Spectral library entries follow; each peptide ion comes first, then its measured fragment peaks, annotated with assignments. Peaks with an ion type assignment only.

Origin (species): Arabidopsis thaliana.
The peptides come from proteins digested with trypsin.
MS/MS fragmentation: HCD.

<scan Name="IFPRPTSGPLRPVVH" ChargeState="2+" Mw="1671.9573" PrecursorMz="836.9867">
<mz>110.072 120.081 156.077 233.166 237.134 255.144 451.266 514.312 611.858 698.403 706.917 759.449 828.476 856.476 961.563 1159.660 1205.682</mz>
<intensity>55 48 100 80 88 53 47 63 78 32 36 37 48 15 17 77 38</intensity>
<annotation>"H immonium" "F immonium" "y1" "a2" "y2-H2O" "y2" "y4" "b4" "b11++" "y13-NH3++" "y13++" "b14++" "precursor-NH3++" "b8" "y9" "y11" "b11-NH3"</annotation>
</scan>
Est. probability: 99%

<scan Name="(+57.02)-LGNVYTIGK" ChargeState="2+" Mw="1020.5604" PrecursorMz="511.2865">
<mz>129.102 130.086 136.076 143.118 147.113 172.072 186.124 200.139 204.134 214.119 228.134 247.108 265.118 317.219 342.176 418.266 581.327 680.386 794.430 851.459</mz>
<intensity>19 11 58 100 16 5 12 6 24 6 10 5 26 13 5 11 8 7 11 9</intensity>
<annotation>"y1-H2O" "y1-NH3" "Y immonium" "a1" "y1" "internal GN" "y2-H2O" "a2" "y2" "internal NV" "b2" "internal YT-H2O" "internal YT" "y3" "b3" "y4" "y5" "y6" "y7" "y8"</annotation>
</scan>
Est. probability: 90%

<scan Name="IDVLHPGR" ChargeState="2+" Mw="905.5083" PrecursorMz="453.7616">
<mz>110.072 112.087 158.093 175.119 201.124 223.156 229.118 232.141 233.630 235.120 251.150 290.172 312.167 328.187 329.193 350.219 397.220 448.241 449.230 465.247 466.252 579.336 678.405 793.429</mz>
<intensity>42 4 7 42 15 5 38 7 21 8 14 7 19 15 100 9 5 5 5 4 46 35 18 23</intensity>
<annotation>"H immonium" "R-NH3 immonium" "y1-NH3" "y1" "a2" "internal LH-CO" "b2" "y2" "y4++" "internal HP" "internal LH" "y5++" "y3-NH3" "b3" "y3" "internal VLH" "y7++" "y4-H2O" "y4-NH3" "internal DVLH" "y4" "y5" "y6" "y7"</annotation>
</scan>
Est. probability: 99%